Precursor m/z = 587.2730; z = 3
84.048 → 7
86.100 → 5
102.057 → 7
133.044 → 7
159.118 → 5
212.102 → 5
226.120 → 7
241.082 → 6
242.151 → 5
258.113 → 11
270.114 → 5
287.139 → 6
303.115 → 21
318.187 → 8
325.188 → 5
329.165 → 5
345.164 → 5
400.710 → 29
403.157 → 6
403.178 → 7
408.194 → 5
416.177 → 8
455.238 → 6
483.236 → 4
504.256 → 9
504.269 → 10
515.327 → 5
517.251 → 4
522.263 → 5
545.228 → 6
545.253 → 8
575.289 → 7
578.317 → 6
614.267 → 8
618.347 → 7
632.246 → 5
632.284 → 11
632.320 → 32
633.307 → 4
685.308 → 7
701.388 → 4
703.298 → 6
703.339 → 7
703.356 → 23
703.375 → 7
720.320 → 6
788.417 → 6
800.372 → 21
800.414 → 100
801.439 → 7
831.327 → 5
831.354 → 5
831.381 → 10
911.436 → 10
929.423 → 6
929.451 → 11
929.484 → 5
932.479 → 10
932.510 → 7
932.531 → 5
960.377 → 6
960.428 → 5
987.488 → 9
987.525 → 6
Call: AAC(cam)LESAQEPAGAWGNK
Match confidence: firm
Not ruled out: none
Modified residues: carbamidomethylation on C3 | Chemical formula: C74H114N22O26S | Calculated monoisotopic mass: 1758.7995 Da | Species: Homo sapiens | Stretches of unproven order: A1-C3, L4-E5, S6-A7, W14-K17
Identified fragments: 102.057 -> immonium E | 133.044 -> immonium C(cam) | 226.120 -> internal PAG | 303.115 -> b_3 | 400.710 -> y_8²⁺ | 416.177 -> internal ESAQ | 483.236 -> internal PAGAW | 504.256 -> y_4 | 545.228 -> b_5 | 575.289 -> y_5 | 614.267 -> b_6-H2O | 632.320 -> y_6 | 685.308 -> b_7-H2O | 703.298 -> b_7 | 703.356 -> y_7 | 800.372 -> y_15-H2O²⁺ | 800.414 -> y_8 | 831.354 -> b_8 | 911.436 -> y_9-H2O | 929.451 -> y_9

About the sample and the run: Taxonomy: Homo sapiens. Digest: trypsin. MS/MS acquired on TripleTOF 5600.